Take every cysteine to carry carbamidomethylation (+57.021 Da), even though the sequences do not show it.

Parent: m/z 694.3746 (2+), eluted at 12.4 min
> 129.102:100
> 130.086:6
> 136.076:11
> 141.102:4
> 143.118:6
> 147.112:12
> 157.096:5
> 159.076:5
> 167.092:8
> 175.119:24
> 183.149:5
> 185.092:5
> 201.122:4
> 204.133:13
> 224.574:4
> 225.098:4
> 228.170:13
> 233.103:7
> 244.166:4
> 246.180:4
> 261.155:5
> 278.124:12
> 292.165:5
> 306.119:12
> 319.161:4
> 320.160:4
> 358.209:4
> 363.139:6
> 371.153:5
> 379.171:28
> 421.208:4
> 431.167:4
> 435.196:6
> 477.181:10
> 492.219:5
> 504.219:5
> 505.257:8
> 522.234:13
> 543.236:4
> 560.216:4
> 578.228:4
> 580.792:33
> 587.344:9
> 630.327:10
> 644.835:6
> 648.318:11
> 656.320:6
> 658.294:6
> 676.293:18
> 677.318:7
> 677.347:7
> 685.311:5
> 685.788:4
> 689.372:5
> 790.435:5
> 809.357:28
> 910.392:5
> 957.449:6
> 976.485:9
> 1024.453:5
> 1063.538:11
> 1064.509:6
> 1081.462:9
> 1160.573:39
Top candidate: VKPSGETAISVDGK
Conf.: very strong, 99%
Theoretical neutral mass: 1386.7355 Da | Intensity explained: 42% | Cleavages seen: 10 of 13 | Residues the ladder does not order: G5-E6, A8-I9, S10-V11
Fragment assignments: 129.102 -> y1-H2O | 1160.573 -> y12 | 580.792 -> y12^2 | 228.170 -> b2 | 204.133 -> y2 | 147.112 -> y1 | 1063.538 -> y11 | 976.485 -> y10 | 505.257 -> y5 | 130.086 -> y1-NH3 | 644.835 -> y13^2 | 689.372 -> y7 | 371.153 -> internal-PSGE | 790.435 -> y8 | 543.236 -> internal-PSGETA | 319.161 -> y3

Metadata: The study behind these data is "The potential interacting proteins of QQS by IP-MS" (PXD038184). The analysed material came from Arabidopsis thaliana. The study looks for proteins that interact with QQS during Arabidopsis pollen development. Anther proteins from wild type and from plants overexpressing tagged QQS (35S:QQS-Flag or 35S:QQS-GFP) at flower stages 12-15 were immunoprecipitated with anti-Flag or GFP-Trap beads and analysed by mass spectrometry. Conditions of this sample: material: anthers; time: flower stage 12-15; extract: immunoprecipitate. The enzyme used for digestion was trypsin. Spectra were acquired by HCD fragmentation; the instrument was LTQ.